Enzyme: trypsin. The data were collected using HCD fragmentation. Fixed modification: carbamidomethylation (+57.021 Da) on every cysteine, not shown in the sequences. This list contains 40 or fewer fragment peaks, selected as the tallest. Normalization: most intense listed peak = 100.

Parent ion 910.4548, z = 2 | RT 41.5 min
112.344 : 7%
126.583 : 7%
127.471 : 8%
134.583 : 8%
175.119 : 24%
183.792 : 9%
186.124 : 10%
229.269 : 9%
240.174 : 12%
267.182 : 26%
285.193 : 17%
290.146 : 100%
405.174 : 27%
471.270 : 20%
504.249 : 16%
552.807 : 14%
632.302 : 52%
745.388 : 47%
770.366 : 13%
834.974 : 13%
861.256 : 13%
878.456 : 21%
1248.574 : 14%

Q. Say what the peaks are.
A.
- 175.119: y1
- 290.146: y2
- 405.174: y3
- 504.249: y4
- 632.302: y5
- 745.388: y6
- 1248.574: y10
- 186.124: b2
- 285.193: b3
- 471.270: b4
- 267.182: b3-H2O
- 878.456: prec-CH4SO 2+

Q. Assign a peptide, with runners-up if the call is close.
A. {"GKVWTQDM(ox)ILQVDDR": "very high"}

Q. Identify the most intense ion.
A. What appears at m/z 290.146 is y2, namely the last 2 residues (DR), charge 1+.

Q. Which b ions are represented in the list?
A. b2, b3 and b4.